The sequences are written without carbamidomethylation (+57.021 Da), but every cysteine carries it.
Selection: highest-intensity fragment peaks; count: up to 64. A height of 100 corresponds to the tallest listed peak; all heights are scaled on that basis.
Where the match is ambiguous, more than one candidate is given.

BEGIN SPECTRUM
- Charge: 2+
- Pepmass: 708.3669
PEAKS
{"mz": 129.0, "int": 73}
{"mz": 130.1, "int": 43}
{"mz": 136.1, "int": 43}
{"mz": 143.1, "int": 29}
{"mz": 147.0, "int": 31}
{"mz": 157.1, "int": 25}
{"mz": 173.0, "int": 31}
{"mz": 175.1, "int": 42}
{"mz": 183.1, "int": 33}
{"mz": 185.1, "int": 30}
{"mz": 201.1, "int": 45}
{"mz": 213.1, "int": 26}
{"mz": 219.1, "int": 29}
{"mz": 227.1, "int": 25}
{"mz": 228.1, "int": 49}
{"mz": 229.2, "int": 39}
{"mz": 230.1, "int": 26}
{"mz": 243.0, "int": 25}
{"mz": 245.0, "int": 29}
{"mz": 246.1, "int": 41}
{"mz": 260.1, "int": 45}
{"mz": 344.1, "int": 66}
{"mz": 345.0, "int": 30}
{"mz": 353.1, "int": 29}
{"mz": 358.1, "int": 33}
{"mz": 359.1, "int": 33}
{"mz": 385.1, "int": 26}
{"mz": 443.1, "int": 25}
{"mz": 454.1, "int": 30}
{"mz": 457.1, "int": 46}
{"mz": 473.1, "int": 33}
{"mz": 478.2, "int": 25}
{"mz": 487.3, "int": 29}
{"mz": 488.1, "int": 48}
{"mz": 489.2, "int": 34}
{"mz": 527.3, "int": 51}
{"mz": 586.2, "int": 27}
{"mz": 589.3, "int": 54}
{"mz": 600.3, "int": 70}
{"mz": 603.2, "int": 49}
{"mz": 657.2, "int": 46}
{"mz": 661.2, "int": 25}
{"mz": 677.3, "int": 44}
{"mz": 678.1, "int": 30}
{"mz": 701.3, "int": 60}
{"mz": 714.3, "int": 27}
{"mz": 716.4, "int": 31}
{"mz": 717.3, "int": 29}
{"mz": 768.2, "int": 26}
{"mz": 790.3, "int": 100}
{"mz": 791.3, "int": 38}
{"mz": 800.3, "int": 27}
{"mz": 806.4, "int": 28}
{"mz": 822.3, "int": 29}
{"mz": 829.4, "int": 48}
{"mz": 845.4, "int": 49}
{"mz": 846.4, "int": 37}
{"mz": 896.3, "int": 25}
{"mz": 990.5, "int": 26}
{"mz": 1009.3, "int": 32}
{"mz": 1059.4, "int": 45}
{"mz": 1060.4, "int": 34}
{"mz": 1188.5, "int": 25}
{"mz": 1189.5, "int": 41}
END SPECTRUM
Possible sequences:
1. GAVEDVELDEVLK (near certain, 99%)
Chemical formula: C61H102N14O24; Monoisotopic mass: 1414.7191 Da; Precursor error: +0.1 ppm; Cleavages seen: 10 of 12; Protein: Nitrogenase iron protein (nifH, O34106); Protein positions: 65-77; Protein's organism: Trichodesmium erythraeum; Neutral mass: 1414.719 Da; Order not shown by the fragments: G1-A2, D5-V6
Ions assigned: y1 (147.0), y2 (260.1), y3 (359.1), y4 (488.1), y5 (603.2), y6 (716.4), y7 (845.4), y9 (1059.4), y10 (1188.5), b2 (129.0), b3 (228.1), y2-NH3 (243.0), y5-NH3 (586.2), b5-H2O (454.1), y9 13C (1060.4)

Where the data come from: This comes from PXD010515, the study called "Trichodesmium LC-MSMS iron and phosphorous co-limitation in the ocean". Source species: Trichodesmium erythraeum IMS101. Experimental condition: strain: IMS101. Proteins were subjected to digestion with trypsin. The data come from Orbitrap Fusion. Fragment m/z values are accurate only to about 0.5.